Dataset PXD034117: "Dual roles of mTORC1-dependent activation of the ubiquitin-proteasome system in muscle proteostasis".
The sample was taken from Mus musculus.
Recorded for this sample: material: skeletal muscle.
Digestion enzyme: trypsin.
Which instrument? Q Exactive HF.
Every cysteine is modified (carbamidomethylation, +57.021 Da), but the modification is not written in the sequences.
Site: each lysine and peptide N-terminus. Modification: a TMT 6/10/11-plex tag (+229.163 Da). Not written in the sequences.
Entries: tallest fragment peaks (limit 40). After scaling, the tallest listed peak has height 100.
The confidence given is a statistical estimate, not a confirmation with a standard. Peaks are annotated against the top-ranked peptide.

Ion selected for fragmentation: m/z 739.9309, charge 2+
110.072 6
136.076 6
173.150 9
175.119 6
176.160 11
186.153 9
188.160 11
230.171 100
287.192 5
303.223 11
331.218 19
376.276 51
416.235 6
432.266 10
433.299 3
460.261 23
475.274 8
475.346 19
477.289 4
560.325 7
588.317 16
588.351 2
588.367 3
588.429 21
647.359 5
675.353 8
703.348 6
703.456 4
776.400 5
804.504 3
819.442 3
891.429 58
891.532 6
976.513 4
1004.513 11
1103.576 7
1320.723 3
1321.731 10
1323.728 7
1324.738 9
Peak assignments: [(376.276, "y1"), (475.346, "y2"), (588.429, "y3"), (703.456, "y4"), (804.504, "y5"), (891.532, "y6"), (331.218, "b1"), (460.261, "b2"), (588.317, "b3"), (675.353, "b4"), (776.400, "b5"), (891.429, "b6"), (1004.513, "b7"), (1103.576, "b8"), (303.223, "a1"), (432.266, "a2"), (560.325, "a3"), (647.359, "a4"), (976.513, "a7"), (230.171, "whole tag")]
Proposed peptides:
#1 TEQSTDIVK (prob. 99%)
Formula: C58[13C]8H113N13[15N]2O22; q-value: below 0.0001